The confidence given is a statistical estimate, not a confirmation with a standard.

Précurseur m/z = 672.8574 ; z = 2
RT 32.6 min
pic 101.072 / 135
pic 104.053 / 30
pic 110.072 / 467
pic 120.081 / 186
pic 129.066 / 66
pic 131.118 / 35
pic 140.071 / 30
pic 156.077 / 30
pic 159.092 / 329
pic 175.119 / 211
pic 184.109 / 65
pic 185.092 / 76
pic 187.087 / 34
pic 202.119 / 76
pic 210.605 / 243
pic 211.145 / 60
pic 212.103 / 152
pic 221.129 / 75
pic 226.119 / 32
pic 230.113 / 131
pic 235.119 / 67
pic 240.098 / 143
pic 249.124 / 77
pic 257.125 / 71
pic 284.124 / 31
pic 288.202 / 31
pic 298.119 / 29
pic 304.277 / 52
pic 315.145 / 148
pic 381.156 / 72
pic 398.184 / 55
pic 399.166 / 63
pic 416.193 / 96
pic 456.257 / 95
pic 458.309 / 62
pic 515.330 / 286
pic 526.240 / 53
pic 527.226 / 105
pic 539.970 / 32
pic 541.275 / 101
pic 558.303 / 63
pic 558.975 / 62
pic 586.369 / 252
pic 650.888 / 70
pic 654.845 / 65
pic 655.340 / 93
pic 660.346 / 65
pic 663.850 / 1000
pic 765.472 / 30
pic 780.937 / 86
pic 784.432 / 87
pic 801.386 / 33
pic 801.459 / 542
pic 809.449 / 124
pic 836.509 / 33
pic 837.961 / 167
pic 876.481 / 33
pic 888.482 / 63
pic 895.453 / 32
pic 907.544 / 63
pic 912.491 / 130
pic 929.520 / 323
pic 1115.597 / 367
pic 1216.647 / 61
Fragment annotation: 101.072 [a1] | 129.066 [int(AG)] | 159.092 [immonium W] | 175.119 [y1] | 202.119 [a2] | 212.103 [b2-H2O] | 230.113 [b2] | 257.125 [int(QQ)] | 288.202 [y2] | 315.145 [int(WQ)] | 398.184 [b3-H2O] | 399.166 [b3-NH3] | 416.193 [b3] | 456.257 [y9-H2O²⁺] | 458.309 [y4] | 515.330 [y5] | 526.240 [b4-H2O] | 527.226 [b4-NH3] | 558.303 [y10²⁺] | 586.369 [y6] | 663.850 [precursor-H2O²⁺] | 784.432 [y8-NH3] | 801.459 [y8] | 912.491 [y9-NH3] | 929.520 [y9] | 1115.597 [y10] | 1216.647 [y11]
Rank 1: QTWQQSAGGLIR (confidence 99%)
Mods: none
Formula: C58H93N19O18
Precursor error: +4.2 ppm
From protein: Zinc finger protein 112 (ZNF112, Q9UJU3)
Residues: 107-118
Protein's organism: Homo sapiens
Neutral mass: 1343.700 Da

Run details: Material from Homo sapiens was analysed. The sample: strain: U2OS; material: cells; method: Q Exactive HF; fraction: F6. Protein cleavage by trypsin. How were the ions fragmented? By HCD.